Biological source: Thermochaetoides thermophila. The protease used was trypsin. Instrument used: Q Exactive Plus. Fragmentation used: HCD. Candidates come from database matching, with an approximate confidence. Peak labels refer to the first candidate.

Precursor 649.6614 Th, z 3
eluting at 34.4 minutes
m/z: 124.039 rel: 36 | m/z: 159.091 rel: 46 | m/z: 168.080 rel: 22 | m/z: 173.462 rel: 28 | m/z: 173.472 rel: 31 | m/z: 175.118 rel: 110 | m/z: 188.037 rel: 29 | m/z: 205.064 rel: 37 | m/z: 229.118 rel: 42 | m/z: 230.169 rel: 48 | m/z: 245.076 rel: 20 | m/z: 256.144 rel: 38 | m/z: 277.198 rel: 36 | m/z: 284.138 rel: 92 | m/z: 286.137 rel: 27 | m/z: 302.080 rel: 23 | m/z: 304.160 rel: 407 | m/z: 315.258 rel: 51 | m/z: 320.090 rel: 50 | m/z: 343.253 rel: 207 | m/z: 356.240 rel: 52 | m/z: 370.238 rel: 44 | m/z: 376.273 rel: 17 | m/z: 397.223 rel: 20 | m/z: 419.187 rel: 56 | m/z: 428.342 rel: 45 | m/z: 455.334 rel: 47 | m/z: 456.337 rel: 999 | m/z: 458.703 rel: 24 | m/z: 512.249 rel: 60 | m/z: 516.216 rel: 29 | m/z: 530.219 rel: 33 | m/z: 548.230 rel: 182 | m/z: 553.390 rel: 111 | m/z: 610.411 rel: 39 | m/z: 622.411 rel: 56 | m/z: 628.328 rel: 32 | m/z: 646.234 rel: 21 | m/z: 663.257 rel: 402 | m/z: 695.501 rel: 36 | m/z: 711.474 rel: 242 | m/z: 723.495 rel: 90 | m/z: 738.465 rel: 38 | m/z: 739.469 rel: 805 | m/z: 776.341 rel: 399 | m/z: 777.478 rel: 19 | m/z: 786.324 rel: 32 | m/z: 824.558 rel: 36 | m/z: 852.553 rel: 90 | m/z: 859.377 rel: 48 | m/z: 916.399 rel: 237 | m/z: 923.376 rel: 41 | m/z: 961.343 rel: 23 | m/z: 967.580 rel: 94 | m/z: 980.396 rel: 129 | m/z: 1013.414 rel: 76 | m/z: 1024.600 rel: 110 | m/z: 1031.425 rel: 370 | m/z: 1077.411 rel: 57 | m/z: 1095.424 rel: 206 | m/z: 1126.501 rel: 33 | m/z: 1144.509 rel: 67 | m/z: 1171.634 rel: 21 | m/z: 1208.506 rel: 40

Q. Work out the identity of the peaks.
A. Imm-W at 159.091; y1 at 175.118; int GM(+15.99) at 205.064; int LD at 229.118; whole tag at 230.169; int DE at 245.076; int PW-CO at 256.144; int PW at 284.138; int LDG at 286.137; y2 at 304.160; a1 at 315.258; int DGM(+15.99) at 320.090; b1 at 343.253; int LPW at 397.223; y3 at 419.187; a2 at 428.342; b2 at 456.337; int PWLD at 512.249; y4-H2O at 530.219; y4 at 548.230; b3 at 553.390; parent-CH4SO^3 at 628.328; y5-NH3 at 646.234; y5 at 663.257; a4 at 711.474; b4 at 739.469; y6 at 776.341; a5 at 824.558; b5 at 852.553; y7-CH4SO at 859.377; y8-CH4SO at 916.399; y7 at 923.376; b6 at 967.580; y8 at 980.396; b7 at 1024.600; y9-CH4SO at 1031.425; y9-H2O at 1077.411; y9 at 1095.424; y10-CH4SO at 1144.509; b8 at 1171.634; y10 at 1208.506

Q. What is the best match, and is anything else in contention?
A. (+229.16)-LLPWLDGM(+15.99)LDEDER (0.99)